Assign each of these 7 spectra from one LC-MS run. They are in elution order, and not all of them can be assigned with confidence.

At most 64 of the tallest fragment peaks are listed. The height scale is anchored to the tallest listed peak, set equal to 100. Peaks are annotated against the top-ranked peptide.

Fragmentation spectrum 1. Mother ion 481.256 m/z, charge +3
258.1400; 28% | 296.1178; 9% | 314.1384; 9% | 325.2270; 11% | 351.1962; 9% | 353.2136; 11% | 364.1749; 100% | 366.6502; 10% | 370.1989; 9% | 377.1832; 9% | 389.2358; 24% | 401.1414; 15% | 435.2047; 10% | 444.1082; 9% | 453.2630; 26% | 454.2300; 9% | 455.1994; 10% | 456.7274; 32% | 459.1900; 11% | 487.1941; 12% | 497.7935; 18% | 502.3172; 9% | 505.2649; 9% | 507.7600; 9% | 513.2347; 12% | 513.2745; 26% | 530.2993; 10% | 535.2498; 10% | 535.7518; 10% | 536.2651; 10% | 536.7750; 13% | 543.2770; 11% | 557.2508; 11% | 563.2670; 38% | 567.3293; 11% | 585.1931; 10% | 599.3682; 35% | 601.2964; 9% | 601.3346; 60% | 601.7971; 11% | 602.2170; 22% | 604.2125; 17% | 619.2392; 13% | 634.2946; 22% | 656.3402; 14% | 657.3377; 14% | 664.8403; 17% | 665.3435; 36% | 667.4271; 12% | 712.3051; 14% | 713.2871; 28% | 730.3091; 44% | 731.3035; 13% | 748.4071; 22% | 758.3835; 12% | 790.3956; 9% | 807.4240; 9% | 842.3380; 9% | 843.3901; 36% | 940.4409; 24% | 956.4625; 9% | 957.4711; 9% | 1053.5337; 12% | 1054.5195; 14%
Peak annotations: [(389.2358, "y(3) +EIK"), (502.3172, "y(4) +I"), (599.3682, "y(5) +P"), (258.1400, "b(2) +EK"), (730.3091, "b(6)"), (843.3901, "b(7) +L"), (940.4409, "b(8) +P"), (1053.5337, "b(9) +I"), (712.3051, "b(6)-H2O"), (713.2871, "b(6)-NH3"), (453.2630, "int(LPIE)")]
Putative peptide: EKYDGHLPIEIK
Certainty: tentative

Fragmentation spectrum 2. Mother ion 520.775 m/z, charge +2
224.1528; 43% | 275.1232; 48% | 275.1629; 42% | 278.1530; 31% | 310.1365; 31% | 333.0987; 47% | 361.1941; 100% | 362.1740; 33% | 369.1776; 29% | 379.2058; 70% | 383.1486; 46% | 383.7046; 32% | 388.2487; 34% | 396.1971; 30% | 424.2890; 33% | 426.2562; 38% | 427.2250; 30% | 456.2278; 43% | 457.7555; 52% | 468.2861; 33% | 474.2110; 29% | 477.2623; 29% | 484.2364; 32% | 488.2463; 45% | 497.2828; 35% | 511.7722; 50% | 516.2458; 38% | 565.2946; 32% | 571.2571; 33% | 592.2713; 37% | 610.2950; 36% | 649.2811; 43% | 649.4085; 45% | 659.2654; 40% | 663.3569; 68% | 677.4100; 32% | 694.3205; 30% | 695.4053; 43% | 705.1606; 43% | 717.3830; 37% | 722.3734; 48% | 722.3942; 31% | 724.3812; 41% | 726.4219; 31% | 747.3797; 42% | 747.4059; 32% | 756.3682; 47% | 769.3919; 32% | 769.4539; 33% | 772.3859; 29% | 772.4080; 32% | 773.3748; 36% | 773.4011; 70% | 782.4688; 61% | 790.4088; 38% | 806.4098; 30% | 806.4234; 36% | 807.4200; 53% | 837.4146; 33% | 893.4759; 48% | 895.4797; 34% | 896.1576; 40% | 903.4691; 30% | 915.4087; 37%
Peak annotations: [(565.2946, "y(5)"), (790.4088, "y(7) +QP"), (379.2058, "b(3) +HLQ"), (722.3942, "b(6) +PFV"), (837.4146, "b(7) +N[Deamidated]"), (773.3748, "y(7)-NH3"), (361.1941, "b(3)-H2O"), (511.7722, "precursor-H2O^2")]
Putative peptide: HLQPFVN[Deamidated]GK
Certainty: good
Theoretical neutral mass: 1039.5451 Da; Bond coverage: 5 of 8; Order not fixed by the main ion series: H1-L2, F5-V6, G8-K9

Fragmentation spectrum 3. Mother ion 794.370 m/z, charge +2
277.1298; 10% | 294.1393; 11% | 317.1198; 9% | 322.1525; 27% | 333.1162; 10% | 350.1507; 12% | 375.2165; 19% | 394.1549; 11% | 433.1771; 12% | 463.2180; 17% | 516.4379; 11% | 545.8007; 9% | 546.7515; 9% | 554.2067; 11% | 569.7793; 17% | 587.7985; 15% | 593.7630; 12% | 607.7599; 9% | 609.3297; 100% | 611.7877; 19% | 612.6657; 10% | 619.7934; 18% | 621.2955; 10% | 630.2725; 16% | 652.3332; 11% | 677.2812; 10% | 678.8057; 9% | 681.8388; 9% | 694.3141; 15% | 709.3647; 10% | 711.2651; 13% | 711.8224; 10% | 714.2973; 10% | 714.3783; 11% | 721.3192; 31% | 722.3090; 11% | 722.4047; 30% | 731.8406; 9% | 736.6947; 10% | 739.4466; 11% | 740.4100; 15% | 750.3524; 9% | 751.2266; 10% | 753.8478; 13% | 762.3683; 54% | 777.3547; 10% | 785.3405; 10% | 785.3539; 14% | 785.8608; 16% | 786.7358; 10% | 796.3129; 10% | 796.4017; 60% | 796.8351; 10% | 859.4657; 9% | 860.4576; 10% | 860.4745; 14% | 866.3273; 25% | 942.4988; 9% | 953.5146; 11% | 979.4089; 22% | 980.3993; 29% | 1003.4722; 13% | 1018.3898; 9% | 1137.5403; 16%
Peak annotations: [(375.2165, "y(3) +VEK"), (609.3297, "y(5) +PH"), (722.4047, "y(6) +I"), (859.4657, "y(7) +H"), (1137.5403, "y(9) +M[Oxidation]M"), (619.7934, "y(10)^2 +T"), (350.1507, "b(2) +YW"), (866.3273, "b(6)"), (979.4089, "b(7) +I"), (721.3192, "b(11)^2"), (587.7985, "y(10)-CH4SO^2"), (433.1771, "b(3)-H2O"), (711.2651, "b(5)-H2O"), (322.1525, "a(2)"), (762.3683, "precursor-CH4SO^2"), (785.3539, "precursor-H2O^2"), (785.8608, "precursor-NH3^2")]
Putative peptide: YWTM[Oxidation]MHIPHVEK
Certainty: tentative
Other contenders: YWTMM[Oxidation]HIPHVEK [tentative]
Localization is not certain.

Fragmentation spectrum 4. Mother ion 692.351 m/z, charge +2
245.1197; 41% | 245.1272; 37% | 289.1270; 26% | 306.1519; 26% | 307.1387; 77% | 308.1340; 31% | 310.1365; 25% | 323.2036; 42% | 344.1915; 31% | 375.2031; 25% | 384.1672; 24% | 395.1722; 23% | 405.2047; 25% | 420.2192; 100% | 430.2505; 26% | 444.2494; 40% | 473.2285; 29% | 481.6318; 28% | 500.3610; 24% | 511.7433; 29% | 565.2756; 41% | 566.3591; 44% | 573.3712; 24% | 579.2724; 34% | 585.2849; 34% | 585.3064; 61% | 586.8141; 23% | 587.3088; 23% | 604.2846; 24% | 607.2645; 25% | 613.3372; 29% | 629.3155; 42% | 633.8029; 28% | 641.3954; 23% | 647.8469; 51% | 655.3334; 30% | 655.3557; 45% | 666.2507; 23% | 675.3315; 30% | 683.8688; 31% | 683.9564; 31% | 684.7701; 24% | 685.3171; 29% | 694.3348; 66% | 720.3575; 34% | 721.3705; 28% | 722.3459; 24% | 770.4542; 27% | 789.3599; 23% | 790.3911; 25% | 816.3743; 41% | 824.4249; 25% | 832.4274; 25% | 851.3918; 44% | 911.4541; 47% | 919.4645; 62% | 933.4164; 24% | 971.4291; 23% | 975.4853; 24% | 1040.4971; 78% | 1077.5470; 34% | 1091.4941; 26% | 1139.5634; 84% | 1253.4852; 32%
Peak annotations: [(307.1387, "y(2) +C[Carbamidomethyl]K"), (420.2192, "y(3) +I"), (824.4249, "y(6) +YQI"), (911.4541, "y(7) +S"), (1040.4971, "y(8) +E"), (1139.5634, "y(9) +V"), (245.1272, "b(2) +PF"), (344.1915, "b(3) +V"), (473.2285, "b(4) +E"), (851.3918, "b(7) +SYQ"), (1077.5470, "b(9) +II"), (289.1270, "y(2)-H2O"), (511.7433, "y(8)-H2O^2")]
Putative peptide: PFVESYQIIC[Carbamidomethyl]K
Certainty: good
Theoretical neutral mass: 1382.6904 Da; Bond coverage: 7 of 10; Order not fixed by the main ion series: P1-F2, Y6-Q7, C10-K11

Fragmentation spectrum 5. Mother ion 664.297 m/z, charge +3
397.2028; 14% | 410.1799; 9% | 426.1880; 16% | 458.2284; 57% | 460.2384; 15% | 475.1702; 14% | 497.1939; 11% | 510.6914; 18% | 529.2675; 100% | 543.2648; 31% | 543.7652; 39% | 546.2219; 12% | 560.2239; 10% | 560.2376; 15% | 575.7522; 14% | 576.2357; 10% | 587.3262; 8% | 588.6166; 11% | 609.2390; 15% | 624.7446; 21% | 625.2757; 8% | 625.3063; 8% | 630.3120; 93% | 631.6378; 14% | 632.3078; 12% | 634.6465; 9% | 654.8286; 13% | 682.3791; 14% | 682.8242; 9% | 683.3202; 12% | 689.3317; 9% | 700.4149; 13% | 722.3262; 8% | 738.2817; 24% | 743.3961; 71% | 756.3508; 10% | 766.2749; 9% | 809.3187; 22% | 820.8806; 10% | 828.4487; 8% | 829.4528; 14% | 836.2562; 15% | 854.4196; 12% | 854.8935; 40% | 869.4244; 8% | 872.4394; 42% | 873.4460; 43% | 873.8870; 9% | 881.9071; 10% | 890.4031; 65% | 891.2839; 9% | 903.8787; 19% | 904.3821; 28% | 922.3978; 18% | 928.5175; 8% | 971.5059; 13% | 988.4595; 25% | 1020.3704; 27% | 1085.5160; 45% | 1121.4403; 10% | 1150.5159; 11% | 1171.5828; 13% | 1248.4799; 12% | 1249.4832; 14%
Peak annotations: [(625.3063, "y(5)"), (988.4595, "y(8) +FDT"), (1085.5160, "y(9) +P"), (543.2648, "y(9)^2"), (1150.5159, "b(13)"), (543.7652, "y(9)^2 iso1")]
Putative peptide: AGGGASTPYGSPFDTGYT[Dehydrated]FR
Certainty: speculative
Other contenders: AGGGASTPYGSPFDT[Dehydrated]GYTFR [speculative]
Localization is not certain.

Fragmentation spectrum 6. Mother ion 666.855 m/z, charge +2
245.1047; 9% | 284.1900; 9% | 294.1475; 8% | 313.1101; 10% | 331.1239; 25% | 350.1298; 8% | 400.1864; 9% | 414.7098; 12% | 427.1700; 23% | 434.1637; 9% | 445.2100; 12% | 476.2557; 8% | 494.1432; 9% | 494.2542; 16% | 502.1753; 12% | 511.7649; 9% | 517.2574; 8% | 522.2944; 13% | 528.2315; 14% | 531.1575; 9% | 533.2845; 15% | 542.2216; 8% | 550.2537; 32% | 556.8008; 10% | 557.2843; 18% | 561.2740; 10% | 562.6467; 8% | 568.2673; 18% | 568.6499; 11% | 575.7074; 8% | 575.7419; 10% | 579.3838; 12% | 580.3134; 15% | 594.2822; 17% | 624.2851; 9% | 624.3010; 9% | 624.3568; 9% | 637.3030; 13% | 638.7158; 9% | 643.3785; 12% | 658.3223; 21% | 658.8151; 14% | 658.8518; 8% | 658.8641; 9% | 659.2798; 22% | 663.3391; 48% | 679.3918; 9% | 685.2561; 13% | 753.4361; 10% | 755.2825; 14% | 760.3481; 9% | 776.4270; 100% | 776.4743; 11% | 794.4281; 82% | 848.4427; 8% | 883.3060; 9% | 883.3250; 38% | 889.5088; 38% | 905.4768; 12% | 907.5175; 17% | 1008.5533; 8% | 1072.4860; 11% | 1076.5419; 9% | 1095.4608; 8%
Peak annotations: nothing assigned
Putative peptide: no confident match

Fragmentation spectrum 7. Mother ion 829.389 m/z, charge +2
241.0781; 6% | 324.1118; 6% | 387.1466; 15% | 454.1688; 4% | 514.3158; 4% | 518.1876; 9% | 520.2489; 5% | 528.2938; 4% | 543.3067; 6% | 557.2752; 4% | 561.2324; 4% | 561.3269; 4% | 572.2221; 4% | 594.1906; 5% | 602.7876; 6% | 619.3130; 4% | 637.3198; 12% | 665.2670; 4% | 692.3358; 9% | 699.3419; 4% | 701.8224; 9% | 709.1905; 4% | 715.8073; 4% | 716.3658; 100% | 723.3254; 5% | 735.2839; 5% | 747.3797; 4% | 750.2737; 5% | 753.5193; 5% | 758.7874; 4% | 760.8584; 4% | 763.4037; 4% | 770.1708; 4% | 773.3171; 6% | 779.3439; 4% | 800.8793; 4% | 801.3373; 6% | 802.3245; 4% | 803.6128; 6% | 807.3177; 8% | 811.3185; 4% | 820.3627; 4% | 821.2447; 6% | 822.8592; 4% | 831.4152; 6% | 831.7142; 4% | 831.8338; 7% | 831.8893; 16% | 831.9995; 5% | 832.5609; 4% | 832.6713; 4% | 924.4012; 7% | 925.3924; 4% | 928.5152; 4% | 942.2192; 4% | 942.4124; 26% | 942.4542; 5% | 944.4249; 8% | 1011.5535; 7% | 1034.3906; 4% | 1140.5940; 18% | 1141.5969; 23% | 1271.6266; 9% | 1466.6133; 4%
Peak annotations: [(520.2489, "y(4)"), (619.3130, "y(5) +V"), (716.3658, "y(6) +P"), (928.5152, "y(8) +VI"), (1011.5535, "y(9) +T[Dehydrated]"), (1140.5940, "y(10) +E"), (1271.6266, "y(11) +M"), (800.8793, "y(14)^2 +AEE"), (387.1466, "b(4)"), (518.1876, "b(5) +M"), (942.4124, "b(9)"), (699.3419, "y(6)-NH3"), (811.3185, "b(8)-H2O"), (924.4012, "b(9)-H2O"), (1141.5969, "y(10) iso1")]
Putative peptide: GAEEMET[Dehydrated]VIPVDVMR
Certainty: good
Theoretical neutral mass: 1656.7851 Da; Bond coverage: 8 of 14; Order not fixed by the main ion series: A2-E4, V8-I9, D12-R15

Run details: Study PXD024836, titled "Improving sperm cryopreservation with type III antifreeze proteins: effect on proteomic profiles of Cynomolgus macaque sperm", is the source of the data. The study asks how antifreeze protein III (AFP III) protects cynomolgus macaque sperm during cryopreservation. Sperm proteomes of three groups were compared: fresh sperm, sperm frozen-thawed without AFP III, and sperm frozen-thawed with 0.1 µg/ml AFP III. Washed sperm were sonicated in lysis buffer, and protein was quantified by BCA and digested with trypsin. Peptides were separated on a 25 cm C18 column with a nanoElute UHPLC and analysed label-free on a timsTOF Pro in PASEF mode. The sample: organism: Macaca fascicularis; material: sperm. Proteins were cut into peptides with trypsin. What were the spectra measured on? timsTOF Pro.